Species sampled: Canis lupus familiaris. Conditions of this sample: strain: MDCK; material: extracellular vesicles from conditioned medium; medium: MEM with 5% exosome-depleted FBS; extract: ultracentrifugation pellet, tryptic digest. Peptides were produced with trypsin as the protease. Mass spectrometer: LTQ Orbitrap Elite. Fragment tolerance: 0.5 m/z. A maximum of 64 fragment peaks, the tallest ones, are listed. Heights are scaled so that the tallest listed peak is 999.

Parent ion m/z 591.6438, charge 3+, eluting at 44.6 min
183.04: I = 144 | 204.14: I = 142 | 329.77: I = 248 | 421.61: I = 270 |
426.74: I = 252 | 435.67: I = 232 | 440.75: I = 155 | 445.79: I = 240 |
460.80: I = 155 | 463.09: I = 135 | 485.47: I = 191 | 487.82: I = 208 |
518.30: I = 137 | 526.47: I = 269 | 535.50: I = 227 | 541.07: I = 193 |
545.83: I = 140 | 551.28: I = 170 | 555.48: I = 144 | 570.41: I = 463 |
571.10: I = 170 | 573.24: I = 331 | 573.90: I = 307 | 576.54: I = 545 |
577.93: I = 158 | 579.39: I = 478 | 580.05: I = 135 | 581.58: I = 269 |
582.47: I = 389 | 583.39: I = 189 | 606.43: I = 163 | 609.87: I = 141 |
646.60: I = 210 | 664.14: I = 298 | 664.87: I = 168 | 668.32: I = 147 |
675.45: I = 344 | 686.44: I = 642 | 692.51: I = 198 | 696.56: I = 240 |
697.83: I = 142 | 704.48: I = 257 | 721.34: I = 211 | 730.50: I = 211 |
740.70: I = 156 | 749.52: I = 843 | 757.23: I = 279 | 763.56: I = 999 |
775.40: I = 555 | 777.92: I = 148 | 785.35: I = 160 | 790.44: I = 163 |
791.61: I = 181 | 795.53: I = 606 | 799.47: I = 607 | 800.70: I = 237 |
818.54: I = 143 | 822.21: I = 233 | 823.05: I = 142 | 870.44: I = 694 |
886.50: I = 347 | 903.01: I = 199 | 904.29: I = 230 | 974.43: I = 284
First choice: ASREEILAQAKE(+57.02)NEK - 0.30; or ASREEILAQAKENEK(+57.02) - 0.25; or ASREEILAQAK(+57.02)ENEK - 0.15; or ASREEILAQAKENE(+57.02)K - 0.05; or anything else - 0.25
Interpreted peaks, taking the likeliest candidate: 435.67 -> b8++; 487.82 -> y8++; 526.47 -> b10-H2O++; 535.50 -> b10++ or y9-H2O++; 573.24 -> b5; 576.54 -> y4; 668.32 -> b6-H2O; 686.44 -> b6; 692.51 -> b12++; 704.48 -> y5; 749.52 -> b13++; 775.40 -> y6; 799.47 -> b7; 870.44 -> b8; 974.43 -> y8